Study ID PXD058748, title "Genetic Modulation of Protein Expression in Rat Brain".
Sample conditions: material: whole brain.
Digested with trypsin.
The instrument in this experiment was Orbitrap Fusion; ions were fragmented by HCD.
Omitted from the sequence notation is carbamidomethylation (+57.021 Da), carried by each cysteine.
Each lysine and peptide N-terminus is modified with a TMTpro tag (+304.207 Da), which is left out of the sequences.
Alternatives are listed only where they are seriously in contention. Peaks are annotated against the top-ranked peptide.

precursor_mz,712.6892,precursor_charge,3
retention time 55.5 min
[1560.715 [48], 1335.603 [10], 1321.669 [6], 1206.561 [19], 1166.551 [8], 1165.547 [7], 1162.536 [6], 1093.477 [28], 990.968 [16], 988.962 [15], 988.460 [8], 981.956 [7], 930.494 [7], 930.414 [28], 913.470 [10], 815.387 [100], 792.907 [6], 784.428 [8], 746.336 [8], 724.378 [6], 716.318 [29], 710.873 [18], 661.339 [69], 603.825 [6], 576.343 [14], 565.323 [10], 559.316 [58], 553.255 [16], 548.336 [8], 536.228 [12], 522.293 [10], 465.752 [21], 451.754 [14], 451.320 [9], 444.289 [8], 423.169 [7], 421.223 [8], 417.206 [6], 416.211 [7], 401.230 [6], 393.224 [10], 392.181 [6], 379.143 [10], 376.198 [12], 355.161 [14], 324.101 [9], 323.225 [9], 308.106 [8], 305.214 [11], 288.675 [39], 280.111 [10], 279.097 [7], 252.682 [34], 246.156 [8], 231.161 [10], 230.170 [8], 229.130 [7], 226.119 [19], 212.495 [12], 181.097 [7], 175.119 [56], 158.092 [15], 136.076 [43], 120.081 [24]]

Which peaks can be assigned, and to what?
175.119 (y1+ +R); 246.156 (y2+ +A); 393.224 (y3+ +F); 553.255 (y4+ +C); 716.318 (y5+ +Y); 815.387 (y6+ +V); 930.414 (y7+ +D); 1093.477 (y8+ +Y); 1206.561 (y9+ +L); 1335.603 (y10+ +E); 1560.715 (y12+ +PQ); 231.161 (b1++ +R); 576.343 (b2+ +D); 288.675 (b2++); 401.230 (b4++ +PQ); 930.494 (b5+ +E); 465.752 (b5++); 522.293 (b6++ +L); 603.825 (b7++ +Y); 1321.669 (b8+ +D); 661.339 (b8++); 710.873 (b9++ +V); 158.092 (y1-NH3+); 229.130 (y2-NH3+); 376.198 (y3-NH3+); 536.228 (y4-NH3+); 559.316 (b2-NH3+); 784.428 (b4-NH3+); 913.470 (b5-NH3+); 226.119 (int(PQ)); 279.097 (int(YD)); 280.111 (int(CF-CO)); 308.106 (int(CF)); 324.101 (int(YC)); 355.161 (int(PQE)); 379.143 (int(CFA)); 392.181 (int(LYD)); 423.169 (int(VYC)); 746.336 (int(PQELYD)); 120.081 (F immonium); 136.076 (Y immonium); 305.214 (cleaved tag)

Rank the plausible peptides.
1. RDPQELYDVYCFAR (prob. 99%)